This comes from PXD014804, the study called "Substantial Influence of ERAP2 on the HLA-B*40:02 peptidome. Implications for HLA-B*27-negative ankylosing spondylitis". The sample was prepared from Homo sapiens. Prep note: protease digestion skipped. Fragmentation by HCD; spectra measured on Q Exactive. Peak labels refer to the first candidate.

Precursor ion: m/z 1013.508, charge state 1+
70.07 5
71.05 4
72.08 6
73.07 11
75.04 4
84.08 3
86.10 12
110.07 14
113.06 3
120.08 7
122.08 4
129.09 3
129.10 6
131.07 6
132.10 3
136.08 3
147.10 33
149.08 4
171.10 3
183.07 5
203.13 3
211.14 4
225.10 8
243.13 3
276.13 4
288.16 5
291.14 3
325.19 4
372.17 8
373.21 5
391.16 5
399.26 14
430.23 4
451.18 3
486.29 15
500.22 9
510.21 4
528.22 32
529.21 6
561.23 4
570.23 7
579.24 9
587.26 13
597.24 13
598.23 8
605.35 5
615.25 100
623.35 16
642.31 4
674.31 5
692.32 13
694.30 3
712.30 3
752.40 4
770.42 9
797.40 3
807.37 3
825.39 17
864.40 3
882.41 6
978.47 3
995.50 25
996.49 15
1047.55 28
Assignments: P immonium (70.07); L/I immonium (86.10); H immonium (110.07); F immonium (120.08); y1 (132.10); PI internal (211.14); HS internal (225.10); FHS internal (372.17); b3 (391.16); y4 (399.26); y5 (486.29); a4 (500.22); b4-H2O (510.21); b4 (528.22); a5 (587.26); b5-H2O (597.24); b5-NH3 (598.23); b5 (615.25); y6 (623.35); b6 (712.30); y7-H2O (752.40); y7 (770.42); a7 (797.40); b7-H2O (807.37); b7 (825.39); b8-H2O (864.40); b8 (882.41); parent-H2O (995.50); parent-NH3 (996.49)
Peptide matches:
1. NEFHSPIGL: 99%
PTMs: none | Intensity explained: 63% | Backbone bonds with an ion: 7 of 8 | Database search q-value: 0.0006 | Protein's organism: Homo sapiens | Precursor neutral mass: 1012.501 Da | Order not shown by the fragments: N1-E2